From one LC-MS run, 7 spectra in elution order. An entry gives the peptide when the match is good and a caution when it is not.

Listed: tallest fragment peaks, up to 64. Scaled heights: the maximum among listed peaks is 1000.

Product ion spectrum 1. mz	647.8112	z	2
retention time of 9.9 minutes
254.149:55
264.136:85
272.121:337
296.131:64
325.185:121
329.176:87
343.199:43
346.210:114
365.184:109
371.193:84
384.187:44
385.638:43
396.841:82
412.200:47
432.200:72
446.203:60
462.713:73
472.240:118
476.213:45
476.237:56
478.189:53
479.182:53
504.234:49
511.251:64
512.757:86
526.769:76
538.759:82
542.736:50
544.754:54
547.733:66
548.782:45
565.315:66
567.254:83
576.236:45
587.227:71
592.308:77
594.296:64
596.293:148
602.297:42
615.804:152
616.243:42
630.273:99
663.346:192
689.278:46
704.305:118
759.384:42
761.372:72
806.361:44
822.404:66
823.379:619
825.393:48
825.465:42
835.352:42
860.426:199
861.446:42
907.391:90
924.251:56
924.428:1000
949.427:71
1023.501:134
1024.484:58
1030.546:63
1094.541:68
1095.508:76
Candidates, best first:
1) AEAVTC[+57.0215]AVM[+15.9949]QAK [99%]
From protein: UDP-N-acetylmuramoyl-L-alanyl-D-glutamate--2,6-diaminopimelate ligase (murE, Q8X9Z2)
Residues: 445-456
Taxon: Escherichia coli
Fragment annotation:
254.149:55 = ?
264.136:85 = ?
272.121:337 = b3
296.131:64 = ?
325.185:121 = ?
329.176:87 = y3-NH3
343.199:43 = a4
346.210:114 = y3
365.184:109 = ?
371.193:84 = b4
384.187:44 = ?
385.638:43 = ?
396.841:82 = ?
412.200:47 = y7++
432.200:72 = ?
446.203:60 = ?
462.713:73 = y8++
472.240:118 = b5
476.213:45 = y4-NH3
476.237:56 = ?
478.189:53 = ?
479.182:53 = ?
504.234:49 = ?
511.251:64 = ?
512.757:86 = ?
526.769:76 = ?
538.759:82 = y10-H2O++
542.736:50 = ?
544.754:54 = ?
547.733:66 = ?
548.782:45 = ?
565.315:66 = ?
567.254:83 = ?
576.236:45 = ?
587.227:71 = ?
592.308:77 = y5
594.296:64 = ?
596.293:148 = ?
602.297:42 = ?
615.804:152 = ?
616.243:42 = ?
630.273:99 = ?
663.346:192 = y6
689.278:46 = ?
704.305:118 = ?
759.384:42 = y7-CH4SO
761.372:72 = ?
806.361:44 = y7-NH3
822.404:66 = ?
823.379:619 = y7
825.393:48 = ?
825.465:42 = ?
835.352:42 = ?
860.426:199 = y8-CH4SO
861.446:42 = ?
907.391:90 = y8-NH3
924.251:56 = ?
924.428:1000 = y8
949.427:71 = b9
1023.501:134 = y9
1024.484:58 = ?
1030.546:63 = ?
1094.541:68 = y10
1095.508:76 = ?

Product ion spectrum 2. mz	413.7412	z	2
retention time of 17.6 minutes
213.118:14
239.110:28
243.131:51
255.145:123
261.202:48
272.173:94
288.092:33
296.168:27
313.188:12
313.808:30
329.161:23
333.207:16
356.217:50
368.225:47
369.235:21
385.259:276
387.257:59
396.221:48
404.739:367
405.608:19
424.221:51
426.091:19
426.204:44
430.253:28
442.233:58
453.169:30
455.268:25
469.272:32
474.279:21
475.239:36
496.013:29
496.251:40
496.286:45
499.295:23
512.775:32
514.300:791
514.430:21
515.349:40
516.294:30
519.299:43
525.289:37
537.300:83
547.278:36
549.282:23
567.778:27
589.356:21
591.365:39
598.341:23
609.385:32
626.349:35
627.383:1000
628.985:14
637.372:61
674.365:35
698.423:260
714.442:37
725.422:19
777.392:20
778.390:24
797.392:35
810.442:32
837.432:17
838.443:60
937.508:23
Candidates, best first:
1) QALELPR [99%]
From protein: Trigger factor (tig, P0A851)
Residues: 328-334
Taxon: Escherichia coli
Fragment annotation:
213.118:14 = ?
239.110:28 = ?
243.131:51 = ?
255.145:123 = y2-NH3
261.202:48 = ?
272.173:94 = y2
288.092:33 = ?
296.168:27 = ?
313.188:12 = b3
313.808:30 = ?
329.161:23 = ?
333.207:16 = ?
356.217:50 = int. LEL
368.225:47 = ?
369.235:21 = ?
385.259:276 = y3
387.257:59 = ?
396.221:48 = ?
404.739:367 = precursor-H2O++
405.608:19 = ?
424.221:51 = b4-H2O
426.091:19 = ?
426.204:44 = ?
430.253:28 = ?
442.233:58 = b4
453.169:30 = ?
455.268:25 = ?
469.272:32 = ?
474.279:21 = ?
475.239:36 = ?
496.013:29 = ?
496.251:40 = ?
496.286:45 = y4-H2O
499.295:23 = ?
512.775:32 = ?
514.300:791 = y4
514.430:21 = ?
515.349:40 = ?
516.294:30 = ?
519.299:43 = ?
525.289:37 = ?
537.300:83 = b5-H2O
547.278:36 = ?
549.282:23 = ?
567.778:27 = ?
589.356:21 = ?
591.365:39 = ?
598.341:23 = ?
609.385:32 = ?
626.349:35 = ?
627.383:1000 = y5
628.985:14 = ?
637.372:61 = ?
674.365:35 = ?
698.423:260 = y6
714.442:37 = ?
725.422:19 = ?
777.392:20 = ?
778.390:24 = ?
797.392:35 = ?
810.442:32 = ?
837.432:17 = ?
838.443:60 = ?
937.508:23 = ?

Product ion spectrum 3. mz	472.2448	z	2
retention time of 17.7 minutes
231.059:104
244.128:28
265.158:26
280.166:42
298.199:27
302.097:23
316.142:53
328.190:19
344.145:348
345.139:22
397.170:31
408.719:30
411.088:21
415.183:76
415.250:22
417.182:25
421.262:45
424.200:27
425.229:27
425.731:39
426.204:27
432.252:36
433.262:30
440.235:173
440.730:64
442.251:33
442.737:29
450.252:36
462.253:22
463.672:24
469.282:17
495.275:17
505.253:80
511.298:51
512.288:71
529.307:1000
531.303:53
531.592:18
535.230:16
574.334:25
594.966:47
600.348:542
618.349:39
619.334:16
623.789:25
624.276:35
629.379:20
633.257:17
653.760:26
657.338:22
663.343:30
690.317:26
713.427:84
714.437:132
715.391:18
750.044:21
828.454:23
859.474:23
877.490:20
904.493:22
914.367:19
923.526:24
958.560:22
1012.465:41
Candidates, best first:
1) DDLAPSLGR [99%]
From protein: UDP-N-acetylmuramate--L-alanyl-gamma-D-glutamyl-meso-2,6-diaminoheptandioate ligase (mpl, P37773)
Residues: 372-380
Taxon: Escherichia coli
Fragment annotation:
231.059:104 = b2
244.128:28 = ?
265.158:26 = y5++
280.166:42 = ?
298.199:27 = ?
302.097:23 = ?
316.142:53 = ?
328.190:19 = ?
344.145:348 = b3
345.139:22 = ?
397.170:31 = b4-H2O
408.719:30 = ?
411.088:21 = ?
415.183:76 = b4
415.250:22 = ?
417.182:25 = ?
421.262:45 = ?
424.200:27 = ?
425.229:27 = ?
425.731:39 = ?
426.204:27 = ?
432.252:36 = y4
433.262:30 = ?
440.235:173 = ?
440.730:64 = ?
442.251:33 = ?
442.737:29 = ?
450.252:36 = ?
462.253:22 = ?
463.672:24 = ?
469.282:17 = ?
495.275:17 = ?
505.253:80 = ?
511.298:51 = y5-H2O
512.288:71 = y5-NH3
529.307:1000 = y5
531.303:53 = ?
531.592:18 = ?
535.230:16 = ?
574.334:25 = ?
594.966:47 = ?
600.348:542 = y6
618.349:39 = ?
619.334:16 = ?
623.789:25 = ?
624.276:35 = ?
629.379:20 = ?
633.257:17 = ?
653.760:26 = ?
657.338:22 = ?
663.343:30 = ?
690.317:26 = ?
713.427:84 = y7
714.437:132 = ?
715.391:18 = ?
750.044:21 = ?
828.454:23 = y8
859.474:23 = ?
877.490:20 = ?
904.493:22 = ?
914.367:19 = ?
923.526:24 = ?
958.560:22 = ?
1012.465:41 = ?

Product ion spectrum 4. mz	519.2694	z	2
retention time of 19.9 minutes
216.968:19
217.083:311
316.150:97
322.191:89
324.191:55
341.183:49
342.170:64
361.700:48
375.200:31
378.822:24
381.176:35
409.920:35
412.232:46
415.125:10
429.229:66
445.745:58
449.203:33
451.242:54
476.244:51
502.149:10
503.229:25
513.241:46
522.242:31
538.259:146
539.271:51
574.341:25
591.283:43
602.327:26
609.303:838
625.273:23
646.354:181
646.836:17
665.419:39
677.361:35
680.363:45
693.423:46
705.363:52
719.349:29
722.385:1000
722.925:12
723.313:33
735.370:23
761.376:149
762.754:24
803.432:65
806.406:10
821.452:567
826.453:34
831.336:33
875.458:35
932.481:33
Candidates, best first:
1) SEVLASEFR [99%]
From protein: Uncharacterized electron transport protein YkgF (ykgF, P77536)
Residues: 299-307
Taxon: Escherichia coli
Fragment annotation:
216.968:19 = ?
217.083:311 = b2
316.150:97 = b3
322.191:89 = y2
324.191:55 = ?
341.183:49 = ?
342.170:64 = ?
361.700:48 = y6++
375.200:31 = ?
378.822:24 = ?
381.176:35 = ?
409.920:35 = ?
412.232:46 = ?
415.125:10 = ?
429.229:66 = b4
445.745:58 = ?
449.203:33 = ?
451.242:54 = ?
476.244:51 = ?
502.149:10 = ?
503.229:25 = ?
513.241:46 = ?
522.242:31 = ?
538.259:146 = y4
539.271:51 = ?
574.341:25 = ?
591.283:43 = y5-H2O
602.327:26 = ?
609.303:838 = y5
625.273:23 = ?
646.354:181 = ?
646.836:17 = ?
665.419:39 = ?
677.361:35 = ?
680.363:45 = ?
693.423:46 = ?
705.363:52 = y6-NH3
719.349:29 = ?
722.385:1000 = y6
722.925:12 = ?
723.313:33 = ?
735.370:23 = ?
761.376:149 = ?
762.754:24 = ?
803.432:65 = y7-H2O
806.406:10 = ?
821.452:567 = y7
826.453:34 = ?
831.336:33 = ?
875.458:35 = ?
932.481:33 = y8-H2O
Probable second peptide in the scan: YLDGLTAER (2+, m/z 519.27): 375.200 y3, 449.203 b4, 476.244 y4, 646.354 y6, 761.376 y7

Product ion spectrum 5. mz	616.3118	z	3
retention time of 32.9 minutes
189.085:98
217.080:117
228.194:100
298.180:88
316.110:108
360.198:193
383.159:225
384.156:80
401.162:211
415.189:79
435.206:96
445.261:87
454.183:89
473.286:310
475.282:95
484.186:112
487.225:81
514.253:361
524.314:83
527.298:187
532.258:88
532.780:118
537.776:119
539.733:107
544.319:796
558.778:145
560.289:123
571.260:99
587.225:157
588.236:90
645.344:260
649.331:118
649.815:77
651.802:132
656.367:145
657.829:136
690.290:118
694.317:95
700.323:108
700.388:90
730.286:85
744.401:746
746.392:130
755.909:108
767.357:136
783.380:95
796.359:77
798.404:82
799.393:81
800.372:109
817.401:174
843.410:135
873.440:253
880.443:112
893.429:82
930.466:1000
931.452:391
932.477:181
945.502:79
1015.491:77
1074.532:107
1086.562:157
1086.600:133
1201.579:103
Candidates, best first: unidentified

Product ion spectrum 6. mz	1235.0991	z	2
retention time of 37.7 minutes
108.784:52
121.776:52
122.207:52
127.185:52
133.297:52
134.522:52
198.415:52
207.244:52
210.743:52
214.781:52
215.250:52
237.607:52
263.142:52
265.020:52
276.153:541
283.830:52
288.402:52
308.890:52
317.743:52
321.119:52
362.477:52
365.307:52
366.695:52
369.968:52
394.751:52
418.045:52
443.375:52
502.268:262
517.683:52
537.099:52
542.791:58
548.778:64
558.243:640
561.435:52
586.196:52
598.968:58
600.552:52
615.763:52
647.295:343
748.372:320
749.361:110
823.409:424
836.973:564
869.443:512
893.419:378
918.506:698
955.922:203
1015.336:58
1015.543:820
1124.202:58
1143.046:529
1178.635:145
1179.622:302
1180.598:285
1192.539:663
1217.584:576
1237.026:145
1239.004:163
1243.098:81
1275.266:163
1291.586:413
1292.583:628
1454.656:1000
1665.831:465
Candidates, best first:
1) [-17.0265]-QLGHEVTGSDANVYPPMSTLLEK [90%]
From protein: UDP-N-acetylmuramate--L-alanyl-gamma-D-glutamyl-meso-2,6-diaminoheptandioate ligase (mpl, P37773)
Residues: 22-44
Taxon: Escherichia coli
Fragment annotation:
108.784:52 = ?
121.776:52 = ?
122.207:52 = ?
127.185:52 = ?
133.297:52 = ?
134.522:52 = ?
198.415:52 = ?
207.244:52 = ?
210.743:52 = ?
214.781:52 = ?
215.250:52 = ?
237.607:52 = ?
263.142:52 = ?
265.020:52 = ?
276.153:541 = y2
283.830:52 = ?
288.402:52 = ?
308.890:52 = ?
317.743:52 = ?
321.119:52 = ?
362.477:52 = ?
365.307:52 = ?
366.695:52 = ?
369.968:52 = ?
394.751:52 = ?
418.045:52 = ?
443.375:52 = ?
502.268:262 = ?
517.683:52 = ?
537.099:52 = ?
542.791:58 = ?
548.778:64 = ?
558.243:640 = ?
561.435:52 = ?
586.196:52 = ?
598.968:58 = ?
600.552:52 = ?
615.763:52 = ?
647.295:343 = ?
748.372:320 = b7
749.361:110 = ?
823.409:424 = ?
836.973:564 = ?
869.443:512 = ?
893.419:378 = ?
918.506:698 = y8
955.922:203 = ?
1015.336:58 = ?
1015.543:820 = y9
1124.202:58 = ?
1143.046:529 = ?
1178.635:145 = y10
1179.622:302 = ?
1180.598:285 = ?
1192.539:663 = b12
1217.584:576 = ?
1237.026:145 = ?
1239.004:163 = ?
1243.098:81 = ?
1275.266:163 = ?
1291.586:413 = b13
1292.583:628 = b13 isotope
1454.656:1000 = b14
1665.831:465 = ?

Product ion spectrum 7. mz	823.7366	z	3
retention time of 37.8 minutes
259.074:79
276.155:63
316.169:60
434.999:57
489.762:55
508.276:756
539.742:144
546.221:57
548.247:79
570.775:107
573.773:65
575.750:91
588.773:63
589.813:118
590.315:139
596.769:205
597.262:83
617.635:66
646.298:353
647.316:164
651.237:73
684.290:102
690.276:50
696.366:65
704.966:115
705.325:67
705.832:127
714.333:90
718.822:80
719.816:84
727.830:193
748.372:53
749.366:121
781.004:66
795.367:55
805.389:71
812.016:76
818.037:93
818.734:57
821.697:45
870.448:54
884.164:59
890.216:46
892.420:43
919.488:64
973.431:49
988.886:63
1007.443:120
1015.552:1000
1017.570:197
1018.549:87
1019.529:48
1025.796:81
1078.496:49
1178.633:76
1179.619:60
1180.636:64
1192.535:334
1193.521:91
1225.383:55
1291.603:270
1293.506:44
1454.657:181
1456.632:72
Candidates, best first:
1) [-17.0265]-QLGHEVTGSDANVYPPMSTLLEK [99%]
From protein: UDP-N-acetylmuramate--L-alanyl-gamma-D-glutamyl-meso-2,6-diaminoheptandioate ligase (mpl, P37773)
Residues: 22-44
Taxon: Escherichia coli
Fragment annotation:
259.074:79 = ?
276.155:63 = y2
316.169:60 = ?
434.999:57 = ?
489.762:55 = ?
508.276:756 = y9++
539.742:144 = b11++
546.221:57 = ?
548.247:79 = b5
570.775:107 = ?
573.773:65 = ?
575.750:91 = ?
588.773:63 = ?
589.813:118 = y10++
590.315:139 = y10++ isotope
596.769:205 = b12++
597.262:83 = ?
617.635:66 = ?
646.298:353 = b13++
647.316:164 = b6
651.237:73 = ?
684.290:102 = ?
690.276:50 = ?
696.366:65 = y12++
704.966:115 = ?
705.325:67 = ?
705.832:127 = ?
714.333:90 = ?
718.822:80 = b14-H2O++
719.816:84 = ?
727.830:193 = b14++
748.372:53 = b7
749.366:121 = ?
781.004:66 = ?
795.367:55 = ?
805.389:71 = b8
812.016:76 = ?
818.037:93 = ?
818.734:57 = ?
821.697:45 = ?
870.448:54 = ?
884.164:59 = ?
890.216:46 = ?
892.420:43 = b9
919.488:64 = ?
973.431:49 = ?
988.886:63 = ?
1007.443:120 = b10
1015.552:1000 = y9
1017.570:197 = ?
1018.549:87 = ?
1019.529:48 = ?
1025.796:81 = ?
1078.496:49 = b11
1178.633:76 = y10
1179.619:60 = ?
1180.636:64 = ?
1192.535:334 = b12
1193.521:91 = ?
1225.383:55 = ?
1291.603:270 = b13
1293.506:44 = ?
1454.657:181 = b14
1456.632:72 = ?

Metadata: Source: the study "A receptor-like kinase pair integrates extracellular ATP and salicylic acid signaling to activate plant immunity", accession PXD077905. The sample under study is from Escherichia coli. Sample conditions: material: recombinant protein gel band from in vitro kinase reaction; extract: in-gel trypsin digest. Proteolytic enzyme: trypsin. The measurements were made on timsTOF Pro 2.